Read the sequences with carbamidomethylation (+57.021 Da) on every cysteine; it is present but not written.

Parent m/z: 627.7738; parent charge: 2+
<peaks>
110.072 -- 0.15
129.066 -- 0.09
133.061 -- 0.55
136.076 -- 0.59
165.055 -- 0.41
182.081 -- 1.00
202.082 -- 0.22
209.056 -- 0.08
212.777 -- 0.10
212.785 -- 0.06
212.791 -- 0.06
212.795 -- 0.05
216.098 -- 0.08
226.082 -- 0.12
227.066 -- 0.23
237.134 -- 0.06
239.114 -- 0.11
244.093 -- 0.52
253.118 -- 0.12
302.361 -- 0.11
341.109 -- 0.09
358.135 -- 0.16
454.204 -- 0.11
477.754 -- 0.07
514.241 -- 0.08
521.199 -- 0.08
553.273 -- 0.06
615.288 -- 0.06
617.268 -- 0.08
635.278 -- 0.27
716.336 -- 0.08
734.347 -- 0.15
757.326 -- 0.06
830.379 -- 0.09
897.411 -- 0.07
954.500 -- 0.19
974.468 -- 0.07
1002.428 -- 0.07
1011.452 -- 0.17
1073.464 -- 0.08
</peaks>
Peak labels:
y1: 182.08
y2: 253.12
y6: 635.28
y7: 734.35
y8: 897.41
y9: 1011.45
b2: 244.09
b3: 358.14
b4: 521.20
b6: 757.33
b9: 1002.43
b10: 1073.46
y6-H2O: 617.27
y7-H2O: 716.34
b2-H2O: 226.08
b2-NH3: 227.07
b3-NH3: 341.11
a2: 216.10
GA internal: 129.07
VH internal: 237.13
HT internal: 239.11
NYVH internal: 514.24
H immonium: 110.07
Y immonium: 136.08
Putative peptide: DQNYVHTSGAY
Confidence in the match: 99%
Elemental formula: C54H75N15O20 | Calculated mass: 1253.5313 Da | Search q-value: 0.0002 | Measured neutral mass: 1253.533 Da | Cleavage: one end was not made by the enzyme | Residues the ladder does not order: D1-Q2, T7-G9

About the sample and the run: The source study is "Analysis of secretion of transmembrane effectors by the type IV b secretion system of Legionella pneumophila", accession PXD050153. The sample was sourced from Legionella pneumophila. Digestion enzyme: trypsin. MS2 spectra: HCD, acquired on Q Exactive.